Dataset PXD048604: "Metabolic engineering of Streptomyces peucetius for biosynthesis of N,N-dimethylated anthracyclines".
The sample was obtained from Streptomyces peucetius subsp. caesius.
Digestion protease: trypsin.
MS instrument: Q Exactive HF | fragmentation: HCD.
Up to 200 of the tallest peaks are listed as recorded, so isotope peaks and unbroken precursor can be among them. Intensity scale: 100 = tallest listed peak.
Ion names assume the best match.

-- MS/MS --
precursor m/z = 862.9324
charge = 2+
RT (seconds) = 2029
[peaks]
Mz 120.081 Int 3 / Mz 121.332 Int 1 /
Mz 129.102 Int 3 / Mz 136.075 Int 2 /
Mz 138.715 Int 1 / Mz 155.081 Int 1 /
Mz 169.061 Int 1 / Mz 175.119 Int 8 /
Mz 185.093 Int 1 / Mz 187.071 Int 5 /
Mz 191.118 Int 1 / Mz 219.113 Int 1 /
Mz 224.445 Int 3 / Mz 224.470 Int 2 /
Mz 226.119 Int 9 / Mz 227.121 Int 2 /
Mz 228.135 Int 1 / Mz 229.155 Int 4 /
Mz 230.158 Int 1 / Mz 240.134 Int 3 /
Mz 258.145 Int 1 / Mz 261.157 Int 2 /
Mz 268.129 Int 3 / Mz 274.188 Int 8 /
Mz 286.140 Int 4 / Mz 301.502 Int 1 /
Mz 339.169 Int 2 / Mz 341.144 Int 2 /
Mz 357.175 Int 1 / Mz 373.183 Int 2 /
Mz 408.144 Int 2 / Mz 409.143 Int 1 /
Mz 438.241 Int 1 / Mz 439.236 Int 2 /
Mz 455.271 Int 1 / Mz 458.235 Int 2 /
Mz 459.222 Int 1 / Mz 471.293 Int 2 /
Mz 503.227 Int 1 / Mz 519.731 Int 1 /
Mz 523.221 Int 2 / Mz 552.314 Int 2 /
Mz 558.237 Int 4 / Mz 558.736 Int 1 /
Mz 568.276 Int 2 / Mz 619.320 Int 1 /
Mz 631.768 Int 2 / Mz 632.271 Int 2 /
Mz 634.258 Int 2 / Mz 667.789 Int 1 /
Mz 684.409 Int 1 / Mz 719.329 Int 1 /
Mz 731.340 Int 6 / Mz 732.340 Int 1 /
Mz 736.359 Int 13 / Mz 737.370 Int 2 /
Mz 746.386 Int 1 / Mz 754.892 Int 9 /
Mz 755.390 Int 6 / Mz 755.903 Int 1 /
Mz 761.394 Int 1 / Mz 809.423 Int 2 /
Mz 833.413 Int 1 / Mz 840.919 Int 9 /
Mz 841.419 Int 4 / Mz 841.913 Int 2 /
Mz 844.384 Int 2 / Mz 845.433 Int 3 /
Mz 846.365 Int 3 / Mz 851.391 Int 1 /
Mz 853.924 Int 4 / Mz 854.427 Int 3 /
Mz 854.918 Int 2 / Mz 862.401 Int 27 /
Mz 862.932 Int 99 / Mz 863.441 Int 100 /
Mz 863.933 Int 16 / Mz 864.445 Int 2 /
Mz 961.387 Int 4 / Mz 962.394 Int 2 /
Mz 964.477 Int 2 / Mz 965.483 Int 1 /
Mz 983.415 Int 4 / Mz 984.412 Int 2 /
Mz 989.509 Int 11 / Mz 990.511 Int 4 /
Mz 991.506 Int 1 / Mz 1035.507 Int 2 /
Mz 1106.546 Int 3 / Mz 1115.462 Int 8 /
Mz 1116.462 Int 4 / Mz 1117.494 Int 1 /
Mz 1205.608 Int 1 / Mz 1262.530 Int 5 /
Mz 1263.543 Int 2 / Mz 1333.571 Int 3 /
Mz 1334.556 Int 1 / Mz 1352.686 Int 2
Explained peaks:
175.119 → y1
736.359 → y7
851.391 → y8
964.477 → y9
1035.507 → y10
1106.546 → y11
1205.608 → y12
1352.686 → y13
754.892 → y14^2+
373.183 → b3
619.320 → b5
761.394 → b7
989.509 → b9
719.329 → y7-NH3
746.386 → y14-NH3^2+
503.227 → b4-NH3
853.924 → p-H2O^2+
862.932 → p^2+
357.175 → int IDQ
120.081 → imm. F
755.390 → y14^2+ iso1
854.427 → p-H2O^2+ iso1
863.441 → p^2+ iso1
965.483 → y9 iso1
990.511 → b9 iso1
991.506 → b9 iso2
Putative peptide: TDRFVAAIDQGTTSSR
Reliability: secure
Molecular formula: C71H117N23O27; Theoretical neutral mass: 1723.8489 Da; Share of listed intensity explained: 56%; Backbone bonds with an ion: 9 of 15; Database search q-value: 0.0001; Neutral mass: 1723.850 Da